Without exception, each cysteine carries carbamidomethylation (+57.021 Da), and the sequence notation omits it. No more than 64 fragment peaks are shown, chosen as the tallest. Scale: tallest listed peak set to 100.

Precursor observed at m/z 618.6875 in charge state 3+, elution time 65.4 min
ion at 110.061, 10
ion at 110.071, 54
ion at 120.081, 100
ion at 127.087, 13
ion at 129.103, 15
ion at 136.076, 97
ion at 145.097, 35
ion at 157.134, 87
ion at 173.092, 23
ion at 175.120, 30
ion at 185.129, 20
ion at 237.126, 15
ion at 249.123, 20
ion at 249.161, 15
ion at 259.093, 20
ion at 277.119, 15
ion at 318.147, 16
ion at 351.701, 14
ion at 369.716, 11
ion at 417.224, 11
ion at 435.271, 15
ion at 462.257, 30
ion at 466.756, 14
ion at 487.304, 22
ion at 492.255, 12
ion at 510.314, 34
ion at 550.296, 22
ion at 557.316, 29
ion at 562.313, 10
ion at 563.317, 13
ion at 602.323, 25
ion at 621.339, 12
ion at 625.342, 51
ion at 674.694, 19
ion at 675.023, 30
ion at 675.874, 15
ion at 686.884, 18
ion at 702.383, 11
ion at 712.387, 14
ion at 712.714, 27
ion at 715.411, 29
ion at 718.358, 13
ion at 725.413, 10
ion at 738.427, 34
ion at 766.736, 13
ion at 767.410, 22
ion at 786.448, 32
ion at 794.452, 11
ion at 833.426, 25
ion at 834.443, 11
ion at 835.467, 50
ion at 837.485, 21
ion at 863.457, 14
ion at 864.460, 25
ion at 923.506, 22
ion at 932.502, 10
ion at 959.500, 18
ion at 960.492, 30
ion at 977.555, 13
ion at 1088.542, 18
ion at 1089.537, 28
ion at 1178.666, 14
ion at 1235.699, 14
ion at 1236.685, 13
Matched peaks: 157.134 a2 | 110.071 immonium H | 625.342 y5 | 835.467 y15++ | 510.314 y4 | 738.427 y6 | 175.120 y1 | 557.316 y15+++ | 837.485 y7 | 185.129 b2 | 686.884 y12++ | 1178.666 y10 | 1235.699 y11 | 492.255 int(PSLHG) | 369.716 y6++
Candidate: AIPSLHGPLMVLN[+0.9840]HVVR (confidence 99%)
Molecular formula: C84H140N24O21S | Monoisotopic mass: 1853.0346 Da | Precursor mass error: +3.3 ppm | Explained intensity: 31% | Backbone bonds with an ion: 9 of 16 | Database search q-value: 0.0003 | Protein match: Ran GTPase-activating protein 1 (Rangap1, P46061) | Measured neutral mass: 1853.041 Da | Residues the ladder does not order: A1-I2, P3-L5, P8-M10, H14-V16

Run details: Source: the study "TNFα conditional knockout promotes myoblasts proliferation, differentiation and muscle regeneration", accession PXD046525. Biological source: Mus musculus. Sample details: material: primary myoblasts; genotype: floxed control (Tnf flox); time: 2 days differentiation; extract: nuclear protein fraction. Protease: trypsin. Acquisition details: instrument Orbitrap Exploris 480, fragmentation HCD.